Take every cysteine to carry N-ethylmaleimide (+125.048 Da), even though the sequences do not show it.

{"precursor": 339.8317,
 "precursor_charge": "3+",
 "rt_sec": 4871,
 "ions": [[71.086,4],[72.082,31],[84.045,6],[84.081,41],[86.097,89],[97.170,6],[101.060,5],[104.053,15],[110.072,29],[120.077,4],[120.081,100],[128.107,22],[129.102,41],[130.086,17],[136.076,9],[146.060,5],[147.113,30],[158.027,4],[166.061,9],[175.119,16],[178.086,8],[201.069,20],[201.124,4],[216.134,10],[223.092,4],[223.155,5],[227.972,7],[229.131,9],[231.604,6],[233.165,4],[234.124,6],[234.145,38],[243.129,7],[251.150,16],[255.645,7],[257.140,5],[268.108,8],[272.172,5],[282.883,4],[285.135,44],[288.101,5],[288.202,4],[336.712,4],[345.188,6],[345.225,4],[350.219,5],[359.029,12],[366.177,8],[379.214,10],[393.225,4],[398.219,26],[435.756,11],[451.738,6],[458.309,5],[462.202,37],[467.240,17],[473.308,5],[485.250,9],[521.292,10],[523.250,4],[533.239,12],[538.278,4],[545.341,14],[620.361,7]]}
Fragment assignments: immonium K-NH3 at 84.081, immonium L/I at 86.097, immonium H at 110.072, immonium F at 120.081, y1-H2O at 129.102, y1-NH3 at 130.086, y1 at 147.113, internal IS at 201.124, y2-H2O at 216.134, y3-NH3++ at 223.092, internal HI-CO at 223.155, y3++ at 231.604, b4-H2O++ at 234.124, y2 at 234.145, b4++ at 243.129, internal HI at 251.150, a2 at 257.140, b2 at 285.135, b3 at 398.219, y3 at 462.202, b4-H2O at 467.240, b4 at 485.250, y4 at 533.239, b5-H2O at 538.278
Match: FHISACSK
P(correct): 99%
Not ruled out: none found
Modifications: only the fixed ones
Formula: C45H68N12O13S
Theoretical neutral mass: 1016.4750 Da
Precursor mass error: -1.6 ppm
Share of listed intensity explained: 64%
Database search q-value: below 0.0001
Measured neutral mass: 1016.473 Da
Residues the ladder does not order: F1-H2

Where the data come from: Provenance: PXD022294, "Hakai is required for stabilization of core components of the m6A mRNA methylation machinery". The sample derives from Drosophila melanogaster. Sample details: strain: S2R+; material: cells; genotype: control knockdown (lacZ dsRNA). Cleaved with trypsin. MS2 spectra: HCD, acquired on Q Exactive Plus.